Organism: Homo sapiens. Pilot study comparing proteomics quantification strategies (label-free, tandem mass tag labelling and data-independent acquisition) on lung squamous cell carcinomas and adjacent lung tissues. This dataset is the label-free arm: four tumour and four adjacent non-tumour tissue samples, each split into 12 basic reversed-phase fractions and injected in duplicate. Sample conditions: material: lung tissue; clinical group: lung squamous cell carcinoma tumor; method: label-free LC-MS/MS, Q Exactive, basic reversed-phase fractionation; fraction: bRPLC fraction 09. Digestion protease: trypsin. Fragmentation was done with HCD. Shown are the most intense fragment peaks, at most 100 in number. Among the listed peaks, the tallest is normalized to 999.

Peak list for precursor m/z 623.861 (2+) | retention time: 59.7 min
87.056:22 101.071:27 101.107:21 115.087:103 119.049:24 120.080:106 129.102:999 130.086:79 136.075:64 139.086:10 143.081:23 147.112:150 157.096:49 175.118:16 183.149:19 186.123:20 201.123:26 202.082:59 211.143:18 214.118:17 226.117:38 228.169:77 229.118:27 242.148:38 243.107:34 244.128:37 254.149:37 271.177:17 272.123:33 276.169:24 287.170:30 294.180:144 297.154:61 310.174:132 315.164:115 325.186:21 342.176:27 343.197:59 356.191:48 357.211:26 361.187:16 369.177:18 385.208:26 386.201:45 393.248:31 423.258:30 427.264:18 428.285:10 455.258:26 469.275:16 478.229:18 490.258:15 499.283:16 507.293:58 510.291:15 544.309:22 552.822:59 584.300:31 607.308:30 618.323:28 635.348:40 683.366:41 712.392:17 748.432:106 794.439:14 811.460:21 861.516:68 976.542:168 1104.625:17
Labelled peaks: 147.112 -> y1; 294.180 -> y2; 393.248 -> y3; 507.293 -> y4; 635.348 -> y5; 748.432 -> y6; 861.516 -> y7; 976.542 -> y8; 552.822 -> y9++; 143.081 -> b1; 271.177 -> b2; 386.201 -> b3; 499.283 -> b4; 129.102 -> y1-H2O; 130.086 -> y1-NH3; 276.169 -> y2-H2O; 618.323 -> y5-NH3; 544.309 -> y9-NH3++; 254.149 -> b2-NH3; 369.177 -> b3-NH3; 115.087 -> a1; 342.176 -> internal-QNV; 356.191 -> internal-LQN; 357.211 -> internal-KDI; 361.187 -> internal-NVF; 455.258 -> internal-LQNV; 469.275 -> internal-ILQN; 87.056 -> N immonium; 101.071 -> Q immonium; 101.107 -> K immonium; 120.080 -> F immonium
Possible peptides: {"(+43.01)-VKDILQNVFK": "firm"}
Theoretical neutral mass: 1245.7081 Da
Cleavages seen: 9 of 9
Source protein: ATP-dependent DNA helicase Q1 (RECQL, P46063)
Residues: 79-88
Neutral mass: 1245.707 Da